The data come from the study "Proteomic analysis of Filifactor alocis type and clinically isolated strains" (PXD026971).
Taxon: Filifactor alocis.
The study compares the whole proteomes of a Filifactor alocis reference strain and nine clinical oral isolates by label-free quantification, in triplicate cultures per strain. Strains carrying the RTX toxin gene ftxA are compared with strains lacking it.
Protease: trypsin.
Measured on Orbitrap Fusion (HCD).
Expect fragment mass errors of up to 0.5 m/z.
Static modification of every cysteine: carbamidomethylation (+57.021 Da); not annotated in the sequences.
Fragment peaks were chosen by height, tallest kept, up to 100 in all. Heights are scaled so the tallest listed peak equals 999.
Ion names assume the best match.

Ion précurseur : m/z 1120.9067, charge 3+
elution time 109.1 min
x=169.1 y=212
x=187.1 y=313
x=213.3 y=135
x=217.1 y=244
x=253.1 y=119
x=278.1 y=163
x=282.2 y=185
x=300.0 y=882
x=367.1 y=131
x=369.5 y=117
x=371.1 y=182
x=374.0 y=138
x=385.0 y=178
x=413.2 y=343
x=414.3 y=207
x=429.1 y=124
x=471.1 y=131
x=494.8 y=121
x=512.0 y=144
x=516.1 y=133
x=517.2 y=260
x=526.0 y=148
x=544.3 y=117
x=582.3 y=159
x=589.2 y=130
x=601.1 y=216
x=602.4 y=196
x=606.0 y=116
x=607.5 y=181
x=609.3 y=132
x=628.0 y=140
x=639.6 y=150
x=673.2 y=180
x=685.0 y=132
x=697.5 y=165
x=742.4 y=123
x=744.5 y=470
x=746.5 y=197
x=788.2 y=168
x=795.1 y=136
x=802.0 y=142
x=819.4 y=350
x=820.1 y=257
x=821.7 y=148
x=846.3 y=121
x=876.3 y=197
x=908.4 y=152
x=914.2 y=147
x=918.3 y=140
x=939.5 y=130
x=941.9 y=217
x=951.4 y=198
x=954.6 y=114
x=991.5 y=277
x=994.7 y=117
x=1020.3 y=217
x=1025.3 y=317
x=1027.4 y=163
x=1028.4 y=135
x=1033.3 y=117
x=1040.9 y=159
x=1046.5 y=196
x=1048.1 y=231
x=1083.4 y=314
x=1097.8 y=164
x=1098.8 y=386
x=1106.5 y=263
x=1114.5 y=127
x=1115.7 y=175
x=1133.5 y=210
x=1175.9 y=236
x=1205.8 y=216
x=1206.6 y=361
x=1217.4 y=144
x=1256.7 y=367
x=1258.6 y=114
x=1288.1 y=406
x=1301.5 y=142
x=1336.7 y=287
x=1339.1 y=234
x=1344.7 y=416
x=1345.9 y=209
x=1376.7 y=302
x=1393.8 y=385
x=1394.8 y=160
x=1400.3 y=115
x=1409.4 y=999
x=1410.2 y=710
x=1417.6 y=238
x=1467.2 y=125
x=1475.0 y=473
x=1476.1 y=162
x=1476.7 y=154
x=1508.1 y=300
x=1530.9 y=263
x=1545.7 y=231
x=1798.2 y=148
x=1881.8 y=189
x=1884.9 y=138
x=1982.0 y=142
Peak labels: 169.1: b2-H2O, 187.1: b2, 282.2: b3-H2O, 300.0: b3, 371.1: y3, 413.2: b4, 544.3: b5, 673.2: b6, 697.5: y13(2+), 744.5: y6, 788.2: b7, 819.4: y15(2+), 876.3: y16(2+), 941.9: y17(2+), 951.4: b8, 991.5: y18(2+), 1027.4: y9, 1028.4: y9 13C, 1040.9: y19(2+), 1114.5: y10, 1205.8: y22(2+), 1256.7: y12, 1344.7: y24(2+), 1393.8: y13, 1394.8: y13 13C, 1409.4: y25(2+), 1475.0: y26(2+)
Peptide call: GEILMEDYSQDVVMLMLHAASLGLPYLPVR (0.99)
Monoisotopic mass: 3359.6968 Da
Error: +0.4 ppm
Explained intensity: 37%
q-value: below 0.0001
Protein: Glutaconate CoA-transferase subunit A (gctA, D6GTN1)
Protein's organism: Filifactor alocis